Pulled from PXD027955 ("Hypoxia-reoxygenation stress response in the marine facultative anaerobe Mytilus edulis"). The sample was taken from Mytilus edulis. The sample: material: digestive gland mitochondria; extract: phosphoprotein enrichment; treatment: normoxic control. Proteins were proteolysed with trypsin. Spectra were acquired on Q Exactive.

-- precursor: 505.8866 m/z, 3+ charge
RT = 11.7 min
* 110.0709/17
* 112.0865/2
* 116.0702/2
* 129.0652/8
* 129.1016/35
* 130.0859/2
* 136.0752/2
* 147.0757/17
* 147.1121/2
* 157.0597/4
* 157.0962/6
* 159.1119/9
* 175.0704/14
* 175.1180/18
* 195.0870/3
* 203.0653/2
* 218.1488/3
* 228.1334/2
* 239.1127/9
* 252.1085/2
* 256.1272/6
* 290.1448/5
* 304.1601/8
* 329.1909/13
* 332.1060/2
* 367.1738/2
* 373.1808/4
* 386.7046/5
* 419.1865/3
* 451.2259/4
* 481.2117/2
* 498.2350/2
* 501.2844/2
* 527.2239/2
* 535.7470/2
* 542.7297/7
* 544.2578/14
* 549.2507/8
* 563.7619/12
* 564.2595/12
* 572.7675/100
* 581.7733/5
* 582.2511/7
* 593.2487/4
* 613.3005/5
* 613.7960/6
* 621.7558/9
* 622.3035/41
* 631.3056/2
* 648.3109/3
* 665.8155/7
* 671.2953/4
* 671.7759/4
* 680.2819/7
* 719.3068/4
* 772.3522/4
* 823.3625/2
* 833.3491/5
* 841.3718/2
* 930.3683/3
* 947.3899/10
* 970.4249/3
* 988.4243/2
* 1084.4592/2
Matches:
1. GVSSTHNNHYEDR, very likely, 90%
Elemental formula: C61H90N22O24 | Precursor error: -7.8 ppm | Matched intensity: 27% | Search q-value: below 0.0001 | Neutral mass: 1514.638 Da | Order taken from the database: G1-V2
Matched peaks: Imm-H at 110.0709, Imm-R-NH3 at 112.0865, a2+ at 129.1016, Imm-Y at 136.0752, b2+ at 157.0962, y1+ at 175.1180, y2+ at 290.1448, y3+ at 419.1865, y8++ at 542.7297, y4+ at 582.2511, y9++ at 593.2487, y11-NH3++ at 671.7759, y11++ at 680.2819, y5+ at 719.3068, y6+ at 833.3491, y7-NH3+ at 930.3683, y7+ at 947.3899, y8+ at 1084.4592